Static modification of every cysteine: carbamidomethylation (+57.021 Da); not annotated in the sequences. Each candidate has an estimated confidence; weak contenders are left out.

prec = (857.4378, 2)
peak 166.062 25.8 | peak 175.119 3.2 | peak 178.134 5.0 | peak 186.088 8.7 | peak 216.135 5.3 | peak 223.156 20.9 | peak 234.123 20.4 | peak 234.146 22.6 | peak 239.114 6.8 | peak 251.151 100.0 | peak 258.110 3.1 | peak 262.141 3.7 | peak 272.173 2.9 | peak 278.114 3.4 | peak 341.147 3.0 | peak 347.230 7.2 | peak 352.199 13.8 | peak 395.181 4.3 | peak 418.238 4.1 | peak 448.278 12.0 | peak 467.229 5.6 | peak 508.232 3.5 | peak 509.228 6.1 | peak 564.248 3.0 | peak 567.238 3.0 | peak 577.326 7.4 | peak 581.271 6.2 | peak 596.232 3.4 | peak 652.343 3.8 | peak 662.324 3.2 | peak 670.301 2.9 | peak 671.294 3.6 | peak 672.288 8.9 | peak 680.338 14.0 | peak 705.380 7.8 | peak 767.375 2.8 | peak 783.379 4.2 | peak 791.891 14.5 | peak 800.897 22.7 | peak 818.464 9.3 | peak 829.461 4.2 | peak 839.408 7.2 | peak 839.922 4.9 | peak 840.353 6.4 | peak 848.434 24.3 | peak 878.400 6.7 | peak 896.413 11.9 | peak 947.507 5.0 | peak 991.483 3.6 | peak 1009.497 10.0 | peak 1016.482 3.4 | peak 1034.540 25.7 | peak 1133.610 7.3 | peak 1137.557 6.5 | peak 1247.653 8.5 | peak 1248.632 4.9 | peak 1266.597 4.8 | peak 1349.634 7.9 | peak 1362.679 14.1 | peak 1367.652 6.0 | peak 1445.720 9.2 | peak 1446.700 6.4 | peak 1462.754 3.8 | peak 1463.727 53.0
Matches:
#1 LHTN[Deamidated]NVSELQETISK 90%
#2 LHTNN[Deamidated]VSELQETISK 10%
The site of the modification is ambiguous.
Elemental formula: C72H120N20O28
Calculated monoisotopic mass: 1712.8581 Da
Precursor error: +1.7 ppm
Explained intensity: 76%
Bond coverage: 13 of 14
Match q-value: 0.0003
Protein: 30K protein 24 (101735775, H9B457)
Taxon: Bombyx mori
Precursor neutral mass: 1712.861 Da
Order not shown by the fragments: S14-K15
Ion assignments (top candidate):
ion	m/z
b2	251.151
y13	1463.727
y9	1034.540
parent-H2O(2+)	848.434
y14(2+)	800.897
y2	234.146
a2	223.156
y14-H2O(2+)	791.891
y12	1362.679
b6	680.338
b3	352.199
y4	448.278
b8	896.413
b9	1009.497
y7	818.464
y13-H2O	1445.720
y11	1247.653
b12-H2O	1349.634
y6	705.380
y5	577.326
y10	1133.610
y3	347.230
internal-HT	239.114
b8-H2O	878.400
b10	1137.557
y13-NH3	1446.700
b5	581.271
b12	1367.652
b4	467.229
y2-H2O	216.135
y8	947.507
b11	1266.597
a6	652.343
b9-H2O	991.483
b6-H2O	662.324
internal-QE	258.110
b5-NH3	564.248
b7	767.375

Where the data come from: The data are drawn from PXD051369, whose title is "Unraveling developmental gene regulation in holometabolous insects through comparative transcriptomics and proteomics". Species sampled: Bombyx mori. Recorded for this sample: material: whole animal; time: pupa, day 3 post-pupation; stage: pupa. Digested with trypsin. These are HCD spectra acquired on Orbitrap Exploris 480.